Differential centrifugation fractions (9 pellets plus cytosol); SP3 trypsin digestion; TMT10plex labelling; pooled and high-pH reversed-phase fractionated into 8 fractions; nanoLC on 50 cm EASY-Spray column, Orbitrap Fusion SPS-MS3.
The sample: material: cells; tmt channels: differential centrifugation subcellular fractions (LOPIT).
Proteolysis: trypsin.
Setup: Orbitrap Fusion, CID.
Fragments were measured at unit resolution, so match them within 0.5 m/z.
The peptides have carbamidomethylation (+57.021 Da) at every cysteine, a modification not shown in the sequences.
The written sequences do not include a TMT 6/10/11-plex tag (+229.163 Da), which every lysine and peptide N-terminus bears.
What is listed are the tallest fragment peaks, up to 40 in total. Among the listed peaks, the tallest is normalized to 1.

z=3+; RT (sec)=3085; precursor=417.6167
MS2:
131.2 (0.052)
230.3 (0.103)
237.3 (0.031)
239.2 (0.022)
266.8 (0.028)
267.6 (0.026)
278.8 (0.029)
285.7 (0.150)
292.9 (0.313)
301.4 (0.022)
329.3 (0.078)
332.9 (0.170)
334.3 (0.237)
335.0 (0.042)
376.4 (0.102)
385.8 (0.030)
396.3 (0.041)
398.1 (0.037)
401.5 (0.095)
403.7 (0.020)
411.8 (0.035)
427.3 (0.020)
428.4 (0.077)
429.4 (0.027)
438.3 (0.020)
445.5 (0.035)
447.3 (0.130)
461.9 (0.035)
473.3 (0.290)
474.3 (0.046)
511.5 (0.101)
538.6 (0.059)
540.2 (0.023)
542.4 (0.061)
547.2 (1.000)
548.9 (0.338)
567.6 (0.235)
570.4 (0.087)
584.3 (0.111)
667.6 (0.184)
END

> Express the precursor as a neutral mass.
1249.828 Da, the result of (m/z minus 1.00728) times 3.

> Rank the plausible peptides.
1. VVRPPPK (confidence 99%)

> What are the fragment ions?
y1 at 376.4, y2 at 473.3, y2²⁺ at 237.3, y3 at 570.4, y3²⁺ at 285.7, y4 at 667.6, y4²⁺ at 334.3, y6²⁺ at 461.9, b1 at 329.3, b2 at 428.4, b3 at 584.3, b3²⁺ at 292.9, b6²⁺ at 438.3, a1 at 301.4, b2+i at 429.4, y2+i at 474.3

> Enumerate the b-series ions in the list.
b1, b2, b3 and b6.

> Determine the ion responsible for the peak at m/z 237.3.
The peak at m/z 237.3 comes from y2²⁺, that is, the last 2 residues (PK), charge 2+.

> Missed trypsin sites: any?
It has none.